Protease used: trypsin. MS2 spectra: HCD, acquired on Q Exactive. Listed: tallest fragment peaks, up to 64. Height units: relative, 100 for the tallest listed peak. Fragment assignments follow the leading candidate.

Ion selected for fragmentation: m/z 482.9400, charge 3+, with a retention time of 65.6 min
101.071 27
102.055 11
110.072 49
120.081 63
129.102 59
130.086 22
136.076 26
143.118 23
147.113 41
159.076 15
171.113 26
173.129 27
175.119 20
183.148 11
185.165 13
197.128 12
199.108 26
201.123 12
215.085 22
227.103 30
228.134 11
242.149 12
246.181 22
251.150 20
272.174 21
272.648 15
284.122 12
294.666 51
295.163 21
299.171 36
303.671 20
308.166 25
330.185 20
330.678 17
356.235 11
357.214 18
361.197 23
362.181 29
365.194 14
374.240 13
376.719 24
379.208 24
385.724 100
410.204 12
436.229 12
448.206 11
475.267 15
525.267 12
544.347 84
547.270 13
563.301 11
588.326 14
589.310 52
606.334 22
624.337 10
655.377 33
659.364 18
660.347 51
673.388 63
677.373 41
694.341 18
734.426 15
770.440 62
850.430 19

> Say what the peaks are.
{"101.07": "a1", "102.06": "immonium E", "110.07": "immonium H", "129.10": "y1-H2O", "130.09": "y1-NH3", "143.12": "internal GI-CO", "147.11": "y1", "171.11": "internal GI", "199.11": "internal PE-CO", "227.10": "internal PE", "228.13": "internal LN", "242.15": "b2", "246.18": "y2", "251.15": "internal LH", "284.12": "internal PEG", "294.67": "b5-H2O²⁺", "299.17": "internal LNA", "303.67": "b5²⁺", "330.19": "b6-H2O²⁺", "330.68": "b6-NH3²⁺", "357.21": "y3-NH3", "361.20": "b3-H2O", "362.18": "b3-NH3", "365.19": "internal HLN", "374.24": "y3", "376.72": "y7-H2O²⁺", "379.21": "b3", "385.72": "y7²⁺", "436.23": "internal HLNA", "475.27": "b4-NH3", "525.27": "internal PEGIQ", "544.35": "y5", "588.33": "b5-H2O", "589.31": "b5-NH3", "606.33": "b5", "624.34": "internal PEGIQV", "655.38": "y6-H2O", "659.36": "b6-H2O", "660.35": "b6-NH3", "673.39": "y6", "677.37": "b6", "770.44": "y7"}

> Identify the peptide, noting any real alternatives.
{"QLHLNAPEGIQVK": "secure"}

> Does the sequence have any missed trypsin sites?
The peptide contains none.

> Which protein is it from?
Gamma-sarcoglycan (NEMVEDRAFT_v1g246044, A7SLK0), residues 199 to 211.

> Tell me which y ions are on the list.
y1, y2, y3, y5, y6 and y7.

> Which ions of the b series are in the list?
b2, b3, b5 and b6.